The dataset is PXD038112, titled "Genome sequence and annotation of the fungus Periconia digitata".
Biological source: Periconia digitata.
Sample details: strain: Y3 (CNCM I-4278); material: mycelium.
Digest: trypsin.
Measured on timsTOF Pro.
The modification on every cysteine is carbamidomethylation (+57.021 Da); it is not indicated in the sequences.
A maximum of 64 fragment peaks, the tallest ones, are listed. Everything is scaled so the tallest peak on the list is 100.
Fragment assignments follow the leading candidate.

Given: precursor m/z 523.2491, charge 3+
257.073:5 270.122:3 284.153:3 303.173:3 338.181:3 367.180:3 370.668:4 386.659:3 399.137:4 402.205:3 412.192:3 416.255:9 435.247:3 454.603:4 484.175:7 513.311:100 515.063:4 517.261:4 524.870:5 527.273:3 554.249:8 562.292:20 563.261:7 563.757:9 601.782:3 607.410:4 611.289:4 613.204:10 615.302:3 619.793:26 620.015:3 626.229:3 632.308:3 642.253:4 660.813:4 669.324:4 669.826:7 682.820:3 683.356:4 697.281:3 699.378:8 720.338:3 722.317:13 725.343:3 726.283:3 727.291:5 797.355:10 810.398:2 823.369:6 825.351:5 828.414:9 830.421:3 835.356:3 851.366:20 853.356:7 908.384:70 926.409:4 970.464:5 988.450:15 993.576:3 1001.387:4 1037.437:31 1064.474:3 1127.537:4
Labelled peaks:
303.173 → y2
370.668 → b6++
416.255 → y3
513.311 → y4
517.261 → parent-H2O+++
554.249 → y9-H2O++
562.292 → b5-H2O
563.261 → y9++
611.289 → y10-NH3++
619.793 → y10++
660.813 → y11-NH3++
669.324 → y11++
699.378 → y6
722.317 → b6-H2O
810.398 → y7-H2O
828.414 → y7
851.366 → b7-H2O
908.384 → b8-H2O
926.409 → b8
988.450 → y8
1037.437 → b9-H2O
Match: ETVIHCEGEPIQR
Conf.: high
Mods: only the fixed ones | Formula: C65H106N20O23S | Monoisotopic mass: 1566.7460 Da | Mass error: -13.1 ppm | Intensity explained: 67% | Source protein: Cell division control protein 48 (PDIGIT_LOCUS14113, A0A9W4XYZ5) | Position in protein: 196-208 | Residues the ladder does not order: E1-T2, Q12-R13